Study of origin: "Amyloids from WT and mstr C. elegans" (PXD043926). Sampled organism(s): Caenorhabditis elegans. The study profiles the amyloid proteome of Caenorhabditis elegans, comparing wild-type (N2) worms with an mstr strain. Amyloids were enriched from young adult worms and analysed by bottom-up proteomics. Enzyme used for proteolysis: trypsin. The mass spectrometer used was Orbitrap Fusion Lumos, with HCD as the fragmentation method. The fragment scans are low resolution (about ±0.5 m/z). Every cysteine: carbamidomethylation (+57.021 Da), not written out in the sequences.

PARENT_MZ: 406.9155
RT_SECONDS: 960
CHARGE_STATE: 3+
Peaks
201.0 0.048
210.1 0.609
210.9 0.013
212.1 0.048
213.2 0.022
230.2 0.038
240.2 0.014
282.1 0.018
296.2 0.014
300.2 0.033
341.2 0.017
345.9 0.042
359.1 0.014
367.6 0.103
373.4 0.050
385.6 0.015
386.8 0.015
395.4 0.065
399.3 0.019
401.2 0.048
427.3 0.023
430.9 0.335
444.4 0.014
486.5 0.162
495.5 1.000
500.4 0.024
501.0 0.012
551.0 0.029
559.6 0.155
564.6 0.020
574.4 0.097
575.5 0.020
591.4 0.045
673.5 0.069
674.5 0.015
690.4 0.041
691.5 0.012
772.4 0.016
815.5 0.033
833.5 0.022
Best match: TKEAVVFLRR, near certain
Modified residues: none | Elemental formula: C55H95N17O14 | Calculated mass: 1217.7244 Da | Share of listed intensity explained: 70% | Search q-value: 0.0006 | Protein match: Large ribosomal subunit protein uL4 (rpl-4, O02056) | Position in protein: 163-172 | Protein's organism: Caenorhabditis elegans | Stretches of unproven order: F7-R10
Peaks accounted for: 212.1 b2-H2O; 230.2 b2; 345.9 y5^2; 367.6 y9-H2O^3 or y9-NH3^3; 373.4 y9^3; 395.4 y6^2; 401.2 parent-H2O^3; 427.3 y3-NH3; 430.9 y7^2; 486.5 y8-H2O^2; 495.5 y8^2; 559.6 y9^2; 574.4 y4-NH3; 575.5 y4-NH3 13C; 591.4 y4; 673.5 y5-NH3; 674.5 y5-NH3 13C; 690.4 y5; 691.5 y5 13C